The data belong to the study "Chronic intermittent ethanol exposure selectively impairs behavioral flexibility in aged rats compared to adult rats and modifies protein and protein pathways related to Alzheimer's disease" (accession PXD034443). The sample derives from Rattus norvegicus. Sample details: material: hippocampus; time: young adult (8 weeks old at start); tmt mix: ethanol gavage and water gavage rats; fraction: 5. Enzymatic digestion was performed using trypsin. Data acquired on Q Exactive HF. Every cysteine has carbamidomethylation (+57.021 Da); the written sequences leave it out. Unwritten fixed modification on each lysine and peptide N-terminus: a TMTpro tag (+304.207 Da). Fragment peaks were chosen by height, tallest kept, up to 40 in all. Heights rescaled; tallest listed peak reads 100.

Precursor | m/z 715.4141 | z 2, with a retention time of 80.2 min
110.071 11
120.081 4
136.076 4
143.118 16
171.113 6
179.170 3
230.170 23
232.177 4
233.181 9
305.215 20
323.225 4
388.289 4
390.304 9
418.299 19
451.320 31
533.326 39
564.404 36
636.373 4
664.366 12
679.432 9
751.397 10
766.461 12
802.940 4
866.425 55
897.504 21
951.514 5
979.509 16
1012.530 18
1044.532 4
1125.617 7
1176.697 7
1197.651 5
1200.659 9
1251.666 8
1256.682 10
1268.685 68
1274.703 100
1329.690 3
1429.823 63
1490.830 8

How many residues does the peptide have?
Number of residues: 7.

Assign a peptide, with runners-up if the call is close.
LDMSDLK
Estimated probability: 0.99

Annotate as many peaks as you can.
y1: 451.320
y2: 564.404
y3: 679.432
y4: 766.461
y5: 897.504
y6: 1012.530
b1: 418.299
b2: 533.326
b3: 664.366
b4: 751.397
b5: 866.425
b6: 979.509
a1: 390.304
a3: 636.373
a6: 951.514
precursor: 1429.823
tag ion: 305.215